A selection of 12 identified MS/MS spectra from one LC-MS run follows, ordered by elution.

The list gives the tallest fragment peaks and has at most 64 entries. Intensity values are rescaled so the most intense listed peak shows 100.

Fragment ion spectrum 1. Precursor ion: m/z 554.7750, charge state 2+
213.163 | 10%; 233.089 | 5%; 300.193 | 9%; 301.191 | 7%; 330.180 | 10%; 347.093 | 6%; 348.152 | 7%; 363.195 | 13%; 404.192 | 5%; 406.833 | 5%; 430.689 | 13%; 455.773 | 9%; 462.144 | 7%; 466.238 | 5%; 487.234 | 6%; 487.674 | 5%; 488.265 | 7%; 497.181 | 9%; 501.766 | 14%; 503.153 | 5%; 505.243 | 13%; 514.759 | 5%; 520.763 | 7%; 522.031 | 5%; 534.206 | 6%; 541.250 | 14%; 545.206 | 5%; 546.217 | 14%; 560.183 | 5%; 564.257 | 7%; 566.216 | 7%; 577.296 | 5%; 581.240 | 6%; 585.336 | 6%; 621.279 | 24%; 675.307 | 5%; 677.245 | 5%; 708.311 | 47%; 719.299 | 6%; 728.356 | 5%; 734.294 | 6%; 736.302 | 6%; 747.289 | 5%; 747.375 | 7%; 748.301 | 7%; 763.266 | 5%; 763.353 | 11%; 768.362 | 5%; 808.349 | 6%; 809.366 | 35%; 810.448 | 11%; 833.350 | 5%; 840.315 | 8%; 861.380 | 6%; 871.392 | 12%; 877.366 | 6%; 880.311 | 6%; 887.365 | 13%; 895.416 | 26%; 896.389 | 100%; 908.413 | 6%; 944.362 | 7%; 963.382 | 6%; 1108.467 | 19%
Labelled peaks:
b2	213.163
b3	300.193
b5	488.265
y10(2+)	505.243
y5	564.257
y6	621.279
y7	708.311
b8-18	728.356
y8	809.366
y9	896.389
Candidates, best first:
* VISTSGSNSEK: 99%
Molecular formula: C44H77N13O20
Intensity explained: 38%
Observed mass: 1107.535 Da
Order not shown by the fragments: S7-K11

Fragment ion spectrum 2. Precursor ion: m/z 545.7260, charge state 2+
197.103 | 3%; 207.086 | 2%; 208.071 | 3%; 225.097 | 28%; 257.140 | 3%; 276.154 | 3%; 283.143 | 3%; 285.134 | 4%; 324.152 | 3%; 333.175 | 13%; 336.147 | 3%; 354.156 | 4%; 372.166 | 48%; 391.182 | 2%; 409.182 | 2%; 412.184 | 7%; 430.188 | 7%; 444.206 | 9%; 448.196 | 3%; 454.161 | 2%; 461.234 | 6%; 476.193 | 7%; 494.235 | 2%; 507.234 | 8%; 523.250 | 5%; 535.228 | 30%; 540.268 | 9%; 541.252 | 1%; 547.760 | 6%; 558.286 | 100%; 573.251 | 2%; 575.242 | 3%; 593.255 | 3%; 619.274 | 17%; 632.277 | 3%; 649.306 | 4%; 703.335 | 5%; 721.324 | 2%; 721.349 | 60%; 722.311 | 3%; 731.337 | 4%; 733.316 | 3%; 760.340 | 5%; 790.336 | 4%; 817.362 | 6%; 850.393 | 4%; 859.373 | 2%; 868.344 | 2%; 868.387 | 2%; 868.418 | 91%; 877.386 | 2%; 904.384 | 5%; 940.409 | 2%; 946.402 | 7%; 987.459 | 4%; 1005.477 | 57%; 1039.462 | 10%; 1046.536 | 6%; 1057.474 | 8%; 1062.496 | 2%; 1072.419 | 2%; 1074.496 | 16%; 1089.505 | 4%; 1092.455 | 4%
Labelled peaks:
y2	276.154
y3	391.182
y5	619.274
y6	733.316
y7	790.336
y8	904.384
Candidates, best first:
* DANGNPMDEK: 90%
Molecular formula: C42H67N13O19S
Intensity explained: 5%
Observed mass: 1089.437 Da
Order not shown by the fragments: D1-A2, P6-M7, E9-K10

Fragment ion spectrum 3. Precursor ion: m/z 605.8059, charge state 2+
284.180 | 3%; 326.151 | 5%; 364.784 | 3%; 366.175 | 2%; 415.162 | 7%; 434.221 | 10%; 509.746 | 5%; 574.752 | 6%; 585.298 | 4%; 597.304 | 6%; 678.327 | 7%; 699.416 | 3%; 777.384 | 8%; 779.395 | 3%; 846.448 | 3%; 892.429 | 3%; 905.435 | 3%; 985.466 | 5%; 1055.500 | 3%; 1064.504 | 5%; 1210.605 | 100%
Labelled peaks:
b3-17	326.151
y4	434.221
precursor-17(2+)	597.304
b6	678.327
b7	777.384
b8	892.429
b10	1064.504
precursor	1210.605
Candidates, best first:
* RADYTAVDTAK: 90%
Molecular formula: C51H83N15O19
Intensity explained: 74%
Observed mass: 1209.597 Da
Order not shown by the fragments: R1-A6, T9-A10

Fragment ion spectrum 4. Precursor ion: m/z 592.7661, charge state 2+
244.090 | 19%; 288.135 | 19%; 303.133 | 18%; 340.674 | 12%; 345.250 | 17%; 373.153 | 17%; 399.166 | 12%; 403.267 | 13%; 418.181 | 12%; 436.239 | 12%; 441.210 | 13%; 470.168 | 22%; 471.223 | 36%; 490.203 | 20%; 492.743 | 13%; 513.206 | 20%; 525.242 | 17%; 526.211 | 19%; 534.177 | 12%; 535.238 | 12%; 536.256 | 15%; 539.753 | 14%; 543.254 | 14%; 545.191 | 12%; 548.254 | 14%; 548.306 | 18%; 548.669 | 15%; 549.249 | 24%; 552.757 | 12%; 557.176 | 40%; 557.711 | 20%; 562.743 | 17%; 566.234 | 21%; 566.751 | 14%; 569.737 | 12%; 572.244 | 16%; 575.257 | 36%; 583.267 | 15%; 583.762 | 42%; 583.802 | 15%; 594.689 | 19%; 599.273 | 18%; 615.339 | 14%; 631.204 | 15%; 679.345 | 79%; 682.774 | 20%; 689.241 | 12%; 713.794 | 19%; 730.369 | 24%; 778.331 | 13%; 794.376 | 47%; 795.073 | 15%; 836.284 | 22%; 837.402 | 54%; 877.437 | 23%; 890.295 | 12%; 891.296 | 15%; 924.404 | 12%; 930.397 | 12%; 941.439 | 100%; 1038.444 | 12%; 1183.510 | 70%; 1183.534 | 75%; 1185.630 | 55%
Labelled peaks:
b2	244.090
b3-18	373.153
y8(2+)	471.223
precursor-18(2+)	583.762
y6	679.345
y7-64	730.369
y7	794.376
b7-18	836.284
y8-64	877.437
y8	941.439
Candidates, best first:
* ENFDSNM(+15.99)AIK: 90%
Molecular formula: C49H77N13O19S
Intensity explained: 28%
Observed mass: 1183.518 Da
Order not shown by the fragments: E1-N2, S5-K10

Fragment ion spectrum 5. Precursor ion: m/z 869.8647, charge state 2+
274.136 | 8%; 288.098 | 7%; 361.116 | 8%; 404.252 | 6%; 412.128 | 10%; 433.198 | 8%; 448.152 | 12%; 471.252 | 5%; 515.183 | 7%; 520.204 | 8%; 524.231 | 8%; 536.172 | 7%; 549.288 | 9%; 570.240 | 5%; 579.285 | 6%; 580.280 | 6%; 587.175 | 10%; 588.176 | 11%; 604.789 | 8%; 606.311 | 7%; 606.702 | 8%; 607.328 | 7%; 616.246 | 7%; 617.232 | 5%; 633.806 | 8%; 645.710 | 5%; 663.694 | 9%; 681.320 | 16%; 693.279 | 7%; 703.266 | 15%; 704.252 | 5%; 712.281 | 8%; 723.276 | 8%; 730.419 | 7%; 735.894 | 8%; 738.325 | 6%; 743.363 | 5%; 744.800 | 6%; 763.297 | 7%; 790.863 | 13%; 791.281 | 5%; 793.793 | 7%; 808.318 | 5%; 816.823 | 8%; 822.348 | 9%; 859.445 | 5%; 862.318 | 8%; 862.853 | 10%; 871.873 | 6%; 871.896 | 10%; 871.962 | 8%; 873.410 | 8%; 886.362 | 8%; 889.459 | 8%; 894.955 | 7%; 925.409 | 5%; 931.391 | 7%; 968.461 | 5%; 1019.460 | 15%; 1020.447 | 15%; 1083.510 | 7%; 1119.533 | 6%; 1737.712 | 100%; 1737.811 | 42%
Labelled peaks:
b3	361.116
y3	433.198
b4	448.152
y4	580.280
y5	681.320
b7-18	703.266
b7-17	704.252
y13-17(2+)	738.325
b8-17	791.281
b8	808.318
Candidates, best first:
* MDNSSSVSSYTFEER: 90%
Molecular formula: C71H107N19O30S
Intensity explained: 14%
Observed mass: 1737.715 Da
Order not shown by the fragments: M1-N3, S5-S8, S9-Y10, E13-R15

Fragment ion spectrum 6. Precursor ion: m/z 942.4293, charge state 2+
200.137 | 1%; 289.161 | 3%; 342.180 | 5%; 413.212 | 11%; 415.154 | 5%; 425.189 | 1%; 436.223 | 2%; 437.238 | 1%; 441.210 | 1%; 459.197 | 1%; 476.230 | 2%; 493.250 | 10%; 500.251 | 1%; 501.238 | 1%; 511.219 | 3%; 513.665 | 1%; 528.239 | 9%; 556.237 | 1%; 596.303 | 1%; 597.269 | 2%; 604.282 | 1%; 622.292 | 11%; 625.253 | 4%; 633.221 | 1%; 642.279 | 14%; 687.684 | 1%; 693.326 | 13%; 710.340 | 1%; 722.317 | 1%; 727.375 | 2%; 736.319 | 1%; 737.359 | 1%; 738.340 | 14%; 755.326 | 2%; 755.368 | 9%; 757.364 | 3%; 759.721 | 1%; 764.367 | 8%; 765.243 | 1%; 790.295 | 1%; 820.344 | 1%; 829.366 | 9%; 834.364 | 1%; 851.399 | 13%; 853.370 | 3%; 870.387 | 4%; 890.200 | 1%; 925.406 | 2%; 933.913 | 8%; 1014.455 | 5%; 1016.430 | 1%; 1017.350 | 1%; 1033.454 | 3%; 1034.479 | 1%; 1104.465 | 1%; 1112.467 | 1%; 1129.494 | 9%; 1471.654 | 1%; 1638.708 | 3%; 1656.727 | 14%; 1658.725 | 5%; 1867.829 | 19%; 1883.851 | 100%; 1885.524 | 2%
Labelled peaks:
a2	200.137
y2	289.161
b3	342.180
b4	413.212
int. NADN	415.154
y3	436.223
y4-17	476.230
y4	493.250
b5-17	511.219
b5	528.239
y10-18(2+)	556.237
y5-18	604.282
y5	622.292
b6-17	625.253
b6	642.279
y6	693.326
a7	727.375
y13(2+)	736.319
b7-18	737.359
b7-17	738.340
b7	755.368
y7	764.367
y15-17(2+)	820.344
y8-17	834.364
y8	851.399
b8-17	853.370
b8	870.387
precursor-17(2+)	933.913
y9	1014.455
b9-17	1016.430
b9	1033.454
y10-17	1112.467
y10	1129.494
y13	1471.654
y15-18	1638.708
y15	1656.727
precursor	1883.851
Candidates, best first:
* NINADNIDYSAAEGFNR: 99%
Molecular formula: C79H118N24O30
Intensity explained: 82%
Observed mass: 1882.844 Da
Order not shown by the fragments: N1-I2, N16-R17

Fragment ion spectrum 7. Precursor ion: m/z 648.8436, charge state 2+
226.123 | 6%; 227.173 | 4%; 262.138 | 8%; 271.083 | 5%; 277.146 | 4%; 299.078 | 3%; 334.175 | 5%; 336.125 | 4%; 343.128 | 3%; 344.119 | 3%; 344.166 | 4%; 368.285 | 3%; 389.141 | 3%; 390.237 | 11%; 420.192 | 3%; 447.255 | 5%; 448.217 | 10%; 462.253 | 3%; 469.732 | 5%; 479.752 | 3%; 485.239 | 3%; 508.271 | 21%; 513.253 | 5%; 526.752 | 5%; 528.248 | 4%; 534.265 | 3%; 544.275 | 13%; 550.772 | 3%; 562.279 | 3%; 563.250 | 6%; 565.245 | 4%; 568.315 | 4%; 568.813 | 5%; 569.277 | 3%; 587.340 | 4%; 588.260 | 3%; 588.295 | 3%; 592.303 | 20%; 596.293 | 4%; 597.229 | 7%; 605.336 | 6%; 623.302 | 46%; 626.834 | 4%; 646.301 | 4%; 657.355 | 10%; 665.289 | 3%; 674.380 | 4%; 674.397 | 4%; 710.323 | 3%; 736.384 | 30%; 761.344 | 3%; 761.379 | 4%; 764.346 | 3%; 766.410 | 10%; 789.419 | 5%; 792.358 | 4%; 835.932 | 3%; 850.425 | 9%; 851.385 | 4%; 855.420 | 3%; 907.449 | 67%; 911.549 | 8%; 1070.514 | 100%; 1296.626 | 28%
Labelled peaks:
b2	227.173
y2	262.138
int. LYG	334.175
b3	390.237
b4	447.255
int. LYGN	448.217
y4	508.271
y9-18(2+)	526.752
b5-17	544.275
y10(2+)	592.303
y5	623.302
b6-17	657.355
b6	674.380
y6	736.384
b7	789.419
y7	850.425
y8	907.449
y9	1070.514
Candidates, best first:
* LLYGNIDFVDK: 99%
Molecular formula: C61H93N13O18
Intensity explained: 64%
Observed mass: 1295.673 Da
Order not shown by the fragments: F8-V9, D10-K11

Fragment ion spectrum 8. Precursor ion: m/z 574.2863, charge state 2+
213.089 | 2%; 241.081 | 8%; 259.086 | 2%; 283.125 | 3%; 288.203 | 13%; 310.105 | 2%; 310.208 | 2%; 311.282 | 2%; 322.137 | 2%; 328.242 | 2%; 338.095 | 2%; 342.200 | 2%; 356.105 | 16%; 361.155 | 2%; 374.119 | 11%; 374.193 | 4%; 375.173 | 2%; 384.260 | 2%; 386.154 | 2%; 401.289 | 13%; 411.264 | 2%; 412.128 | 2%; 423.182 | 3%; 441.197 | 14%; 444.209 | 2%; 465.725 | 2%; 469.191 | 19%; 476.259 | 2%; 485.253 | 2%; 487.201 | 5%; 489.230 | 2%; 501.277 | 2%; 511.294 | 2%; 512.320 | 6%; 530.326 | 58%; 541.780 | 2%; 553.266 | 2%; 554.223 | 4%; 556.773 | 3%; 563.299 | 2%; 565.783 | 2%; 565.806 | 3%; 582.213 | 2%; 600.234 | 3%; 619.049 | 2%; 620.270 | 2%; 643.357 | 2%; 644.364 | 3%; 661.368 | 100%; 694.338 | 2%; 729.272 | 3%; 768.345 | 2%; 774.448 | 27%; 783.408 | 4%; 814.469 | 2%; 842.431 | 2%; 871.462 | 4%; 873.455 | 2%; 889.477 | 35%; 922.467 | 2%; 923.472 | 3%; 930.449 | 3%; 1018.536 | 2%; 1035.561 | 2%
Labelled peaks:
b2-18	241.081
y2	288.203
b3-18	356.105
b3	374.119
y3-17	384.260
y3	401.289
b4-18	469.191
b4	487.201
y4-18	512.320
y4	530.326
precursor-17(2+)	565.783
b5-18	600.234
y5-18	643.357
y5	661.368
b6-18	729.272
y6	774.448
y7-18	871.462
y7	889.477
y8	1018.536
Candidates, best first:
* EEDLMEIIR: 99%
Molecular formula: C48H82N12O18S
Intensity explained: 74%
Observed mass: 1146.558 Da
Order not shown by the fragments: I8-R9

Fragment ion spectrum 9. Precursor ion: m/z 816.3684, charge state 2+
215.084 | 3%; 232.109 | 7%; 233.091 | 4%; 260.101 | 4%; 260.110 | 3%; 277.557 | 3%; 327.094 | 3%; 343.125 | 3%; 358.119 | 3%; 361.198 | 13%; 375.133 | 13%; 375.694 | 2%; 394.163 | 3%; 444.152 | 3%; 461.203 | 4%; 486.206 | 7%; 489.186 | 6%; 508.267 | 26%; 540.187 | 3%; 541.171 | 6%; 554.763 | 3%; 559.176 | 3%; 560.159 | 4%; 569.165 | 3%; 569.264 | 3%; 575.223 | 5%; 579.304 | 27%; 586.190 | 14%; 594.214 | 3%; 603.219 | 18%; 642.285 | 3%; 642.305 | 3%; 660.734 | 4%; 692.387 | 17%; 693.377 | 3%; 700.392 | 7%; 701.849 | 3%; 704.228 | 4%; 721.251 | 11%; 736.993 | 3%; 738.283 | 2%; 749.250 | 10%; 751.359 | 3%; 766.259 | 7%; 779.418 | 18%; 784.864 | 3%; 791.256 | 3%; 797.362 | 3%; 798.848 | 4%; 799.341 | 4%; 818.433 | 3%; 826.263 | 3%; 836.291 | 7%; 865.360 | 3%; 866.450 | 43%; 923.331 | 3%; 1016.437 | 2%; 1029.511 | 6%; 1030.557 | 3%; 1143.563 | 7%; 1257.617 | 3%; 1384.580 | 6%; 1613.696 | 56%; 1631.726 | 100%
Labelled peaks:
a2	232.109
y2	361.198
b3	375.133
y3	508.267
a5	575.223
y4	579.304
b5-17	586.190
b5	603.219
y5	692.387
b6-17	749.250
y6	779.418
b7-17	836.291
y7	866.450
y8	1029.511
y9	1143.563
precursor	1631.726
Candidates, best first:
* C(+57.02)VDNNYSSLAFWR: 99%
Molecular formula: C72H102N20O22S
Intensity explained: 59%
Observed mass: 1630.722 Da
Order not shown by the fragments: C1-D3, W12-R13

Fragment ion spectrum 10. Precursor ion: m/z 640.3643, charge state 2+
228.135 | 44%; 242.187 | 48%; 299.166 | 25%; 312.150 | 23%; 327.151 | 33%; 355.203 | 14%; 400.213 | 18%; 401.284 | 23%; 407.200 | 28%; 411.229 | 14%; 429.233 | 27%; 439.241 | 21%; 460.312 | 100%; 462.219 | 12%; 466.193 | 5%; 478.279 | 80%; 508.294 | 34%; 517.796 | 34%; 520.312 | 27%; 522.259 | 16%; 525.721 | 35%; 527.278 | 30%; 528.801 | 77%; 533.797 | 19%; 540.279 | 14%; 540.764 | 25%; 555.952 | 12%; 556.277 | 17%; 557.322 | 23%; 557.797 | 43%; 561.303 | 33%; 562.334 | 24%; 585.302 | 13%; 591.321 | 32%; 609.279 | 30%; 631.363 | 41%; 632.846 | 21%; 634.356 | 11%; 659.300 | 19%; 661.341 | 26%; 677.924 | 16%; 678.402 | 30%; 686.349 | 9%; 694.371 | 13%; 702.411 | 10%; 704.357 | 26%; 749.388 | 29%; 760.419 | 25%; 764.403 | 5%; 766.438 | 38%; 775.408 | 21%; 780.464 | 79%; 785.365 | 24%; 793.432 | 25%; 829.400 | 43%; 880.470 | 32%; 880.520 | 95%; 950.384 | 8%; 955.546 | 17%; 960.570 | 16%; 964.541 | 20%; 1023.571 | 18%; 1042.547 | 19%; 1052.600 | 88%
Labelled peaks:
b2	228.135
y2-18	242.187
b3	299.166
b4	400.213
y4	460.312
y10-18(2+)	517.796
precursor-18(2+)	631.363
b7	749.388
y8	880.520
y9-17	964.541
y10	1052.600
Candidates, best first:
* NLATTTFASIIK: 90%
Molecular formula: C58H98N14O18
Intensity explained: 29%
Observed mass: 1278.714 Da
Order not shown by the fragments: N1-L2, T5-F7, S9-K12

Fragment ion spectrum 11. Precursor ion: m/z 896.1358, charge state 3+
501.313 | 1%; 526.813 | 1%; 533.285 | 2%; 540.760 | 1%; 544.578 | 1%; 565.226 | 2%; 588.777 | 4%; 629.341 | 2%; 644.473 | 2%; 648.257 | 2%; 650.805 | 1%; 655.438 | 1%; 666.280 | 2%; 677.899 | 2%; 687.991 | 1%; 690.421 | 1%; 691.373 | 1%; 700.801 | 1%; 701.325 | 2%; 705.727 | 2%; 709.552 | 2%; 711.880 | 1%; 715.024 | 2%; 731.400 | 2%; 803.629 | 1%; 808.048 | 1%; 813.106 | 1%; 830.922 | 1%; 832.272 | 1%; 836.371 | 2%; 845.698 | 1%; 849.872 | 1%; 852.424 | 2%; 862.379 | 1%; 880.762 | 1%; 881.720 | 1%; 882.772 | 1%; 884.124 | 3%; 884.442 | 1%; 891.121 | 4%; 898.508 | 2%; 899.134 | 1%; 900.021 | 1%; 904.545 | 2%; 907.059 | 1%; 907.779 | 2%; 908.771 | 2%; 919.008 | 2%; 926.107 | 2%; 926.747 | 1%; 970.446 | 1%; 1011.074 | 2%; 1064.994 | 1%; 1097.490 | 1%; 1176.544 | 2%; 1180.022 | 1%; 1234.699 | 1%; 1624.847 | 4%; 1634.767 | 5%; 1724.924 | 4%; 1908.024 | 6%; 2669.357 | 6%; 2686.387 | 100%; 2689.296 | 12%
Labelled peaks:
y4	501.313
y9(2+)	526.813
b5	565.226
b6-18	648.257
b6	666.280
y13(2+)	731.400
y16(2+)	919.008
y18(2+)	1011.074
y14	1624.847
b15	1634.767
y17	1908.024
precursor	2686.387
Candidates, best first:
* FSSNETLAIVYSHNAPLNQVVNLR: 90%
Molecular formula: C119H188N34O37
Intensity explained: 56%
Observed mass: 2685.386 Da
Order not shown by the fragments: F1-E5, I9-V10, S12-A15, P16-V20, V21-R24

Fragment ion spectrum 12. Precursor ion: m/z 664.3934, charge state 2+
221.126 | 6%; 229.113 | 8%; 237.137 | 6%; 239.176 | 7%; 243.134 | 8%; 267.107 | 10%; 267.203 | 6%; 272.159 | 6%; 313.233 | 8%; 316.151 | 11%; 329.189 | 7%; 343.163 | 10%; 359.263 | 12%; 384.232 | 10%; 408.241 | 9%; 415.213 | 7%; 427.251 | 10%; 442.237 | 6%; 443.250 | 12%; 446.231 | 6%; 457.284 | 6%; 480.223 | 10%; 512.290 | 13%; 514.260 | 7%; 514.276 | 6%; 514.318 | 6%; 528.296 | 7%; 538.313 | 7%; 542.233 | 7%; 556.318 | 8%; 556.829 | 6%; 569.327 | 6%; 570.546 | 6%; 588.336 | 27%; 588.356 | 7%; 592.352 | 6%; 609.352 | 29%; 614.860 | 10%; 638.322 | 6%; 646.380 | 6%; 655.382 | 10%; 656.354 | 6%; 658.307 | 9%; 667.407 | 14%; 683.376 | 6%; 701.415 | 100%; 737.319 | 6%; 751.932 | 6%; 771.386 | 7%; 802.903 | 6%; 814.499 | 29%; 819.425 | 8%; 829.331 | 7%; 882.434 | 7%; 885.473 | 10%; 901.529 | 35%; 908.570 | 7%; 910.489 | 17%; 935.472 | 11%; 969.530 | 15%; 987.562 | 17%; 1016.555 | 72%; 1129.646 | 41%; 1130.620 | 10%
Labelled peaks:
int. IDS	316.151
y3	359.263
int. VIDS	415.213
b4	427.251
b5	514.276
y10-18(2+)	556.318
y5	588.336
b6-18	609.352
y11(2+)	614.860
precursor-18(2+)	655.382
y6	701.415
y7	814.499
y8	901.529
b9	969.530
y9	1016.555
y10	1129.646
Candidates, best first:
* VVIDSIIDNIVK: 99%
Molecular formula: C60H106N14O19
Intensity explained: 52%
Observed mass: 1326.772 Da
Order not shown by the fragments: D8-N9, I10-K12

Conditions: The material is from Saccharomyces cerevisiae. Recorded for this sample: strain: BY4741; material: isolated vacuoles; genotype: vps35 deletion; time: stationary phase. Peptides were generated by digestion with trypsin. What were the spectra measured on? timsTOF Pro.